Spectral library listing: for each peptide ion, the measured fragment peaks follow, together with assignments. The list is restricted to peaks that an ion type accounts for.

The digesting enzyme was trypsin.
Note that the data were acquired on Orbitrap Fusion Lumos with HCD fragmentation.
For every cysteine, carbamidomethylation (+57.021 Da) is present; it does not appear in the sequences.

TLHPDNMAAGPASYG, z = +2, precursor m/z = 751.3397
110.072	21	immonium H
136.076	100	immonium Y
187.145	24	a2
200.104	25	int. AAG
215.140	16	b2
226.119	18	int. AGP
238.119	21	int. PAS-H2O
239.103	24	y2
256.130	13	int. PAS
352.199	25	b3
494.227	15	y5
809.362	10	b7
880.399	22	b8
951.435	33	b9
1008.458	49	b10
1176.544	14	b12
Confidence: 99%

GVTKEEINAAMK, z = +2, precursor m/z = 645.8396
104.053	9	immonium M
129.103	100	a2
130.087	17	y1-NH3
147.113	45	y1
230.151	49	a3
260.144	5	y2-H2O
278.155	32	y2
299.173	10	int. INA
349.192	13	y3
420.229	9	y4
436.231	10	b8(2+)
471.750	11	b9(2+)
515.285	8	b5
534.273	14	y5
636.835	23	parent-H2O(2+)
757.412	6	b7
776.398	18	y7
871.451	6	b8
942.490	6	b9
1013.529	12	b10
Confidence: 99%

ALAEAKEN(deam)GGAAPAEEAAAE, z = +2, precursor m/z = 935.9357
115.087	6	int. AA-CO
141.103	8	int. AP-CO
143.082	7	int. AA
148.061	21	y1
157.134	17	a2
169.097	14	int. AP
185.129	16	b2
201.087	19	y2-H2O
219.098	30	y2
240.135	6	int. AAP
256.166	10	b3
259.093	7	int. EE
272.125	14	y3-H2O
290.135	6	y3
298.141	46	int. PAE
312.120	8	int. AEE-H2O
330.131	13	int. AEE
343.162	9	y4-H2O
361.173	6	y4
385.210	13	b4
401.168	8	int. AEEA
427.184	68	int. PAEE
456.247	12	b5
498.221	52	int. PAEEA
569.258	35	int. PAEEAA
584.341	8	b6
691.334	10	b15(2+)
713.384	17	b7
755.855	12	b16(2+)
769.340	6	y8-H2O
787.348	31	y8
791.375	8	b17(2+)
828.414	10	b8
885.431	7	b9
1013.491	20	b11
1066.517	13	b12-H2O
1084.529	100	b12
1252.617	11	b14
Confidence: 99%